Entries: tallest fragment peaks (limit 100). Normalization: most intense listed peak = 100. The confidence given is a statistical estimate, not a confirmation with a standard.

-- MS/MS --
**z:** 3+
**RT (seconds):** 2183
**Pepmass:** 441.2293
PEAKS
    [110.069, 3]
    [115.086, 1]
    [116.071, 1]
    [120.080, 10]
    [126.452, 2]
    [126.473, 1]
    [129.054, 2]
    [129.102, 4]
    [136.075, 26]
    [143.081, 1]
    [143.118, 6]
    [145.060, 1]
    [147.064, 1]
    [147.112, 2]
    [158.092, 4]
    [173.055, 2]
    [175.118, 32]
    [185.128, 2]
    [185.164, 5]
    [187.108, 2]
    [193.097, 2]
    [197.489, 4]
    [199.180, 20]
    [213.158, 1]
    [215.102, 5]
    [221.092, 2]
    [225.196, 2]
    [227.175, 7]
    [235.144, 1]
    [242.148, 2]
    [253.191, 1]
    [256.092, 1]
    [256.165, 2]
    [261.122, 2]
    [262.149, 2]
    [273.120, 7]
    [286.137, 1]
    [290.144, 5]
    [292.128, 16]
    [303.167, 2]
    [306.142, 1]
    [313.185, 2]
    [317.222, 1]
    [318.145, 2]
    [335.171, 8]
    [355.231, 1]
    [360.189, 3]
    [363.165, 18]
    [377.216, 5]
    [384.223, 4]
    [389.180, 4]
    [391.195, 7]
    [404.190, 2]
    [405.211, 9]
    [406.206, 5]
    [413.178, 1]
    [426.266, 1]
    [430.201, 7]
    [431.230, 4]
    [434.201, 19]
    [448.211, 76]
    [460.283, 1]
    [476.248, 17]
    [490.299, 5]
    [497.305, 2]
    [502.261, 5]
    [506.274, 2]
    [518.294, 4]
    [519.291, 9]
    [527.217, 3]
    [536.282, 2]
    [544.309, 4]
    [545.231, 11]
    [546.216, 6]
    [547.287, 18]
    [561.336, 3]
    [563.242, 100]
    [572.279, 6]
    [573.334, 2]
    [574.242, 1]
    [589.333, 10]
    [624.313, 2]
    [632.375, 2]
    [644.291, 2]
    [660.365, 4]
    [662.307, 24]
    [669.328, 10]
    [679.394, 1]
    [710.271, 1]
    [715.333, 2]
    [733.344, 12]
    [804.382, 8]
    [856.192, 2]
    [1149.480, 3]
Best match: IIAGYAAVDGTDR [near certain]
Modifications: none
Error: -1.0 ppm
Explained intensity: 68%
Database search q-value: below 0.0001
Protein's organism: Sordaria macrospora
Order taken from the database: A3-G4
Peak labels: internal AA-CO at 115.086 | imm Y at 136.075 | internal AA at 143.081 | internal DG-CO at 145.060 | y1-NH3 at 158.092 | internal DG at 173.055 | y1 at 175.118 | internal IA at 185.128 | internal VD-CO at 187.108 | internal GY-CO at 193.097 | a2 at 199.180 | internal VD at 215.102 | internal GY at 221.092 | b2 at 227.175 | internal IAG at 242.148 | y2-NH3 at 273.120 | internal AVD at 286.137 | y2 at 290.144 | internal AGY at 292.128 | internal YAA at 306.142 | b4 at 355.231 | internal AGYA at 363.165 | y3 at 391.195 | internal IAGY at 405.211 | y4-H2O at 430.201 | y4 at 448.211 | a5 at 490.299 | b5 at 518.294 | y5-H2O at 545.231 | y5-NH3 at 546.216 | a6 at 561.336 | y5 at 563.242 | b6 at 589.333 | a7 at 632.375 | y6-H2O at 644.291 | b7 at 660.365 | y6 at 662.307 | y7-H2O at 715.333 | y7 at 733.344 | y8 at 804.382

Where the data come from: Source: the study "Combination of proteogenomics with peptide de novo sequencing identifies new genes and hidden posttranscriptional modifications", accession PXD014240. Biological source: Sordaria macrospora. The sample: strain: R19027 (wild type); genotype: wild type; genome: PRJNA391581; material: mycelium; time: 7 days; medium: BMM liquid medium; method: trypsin digestion, pH 8. Protease: trypsin.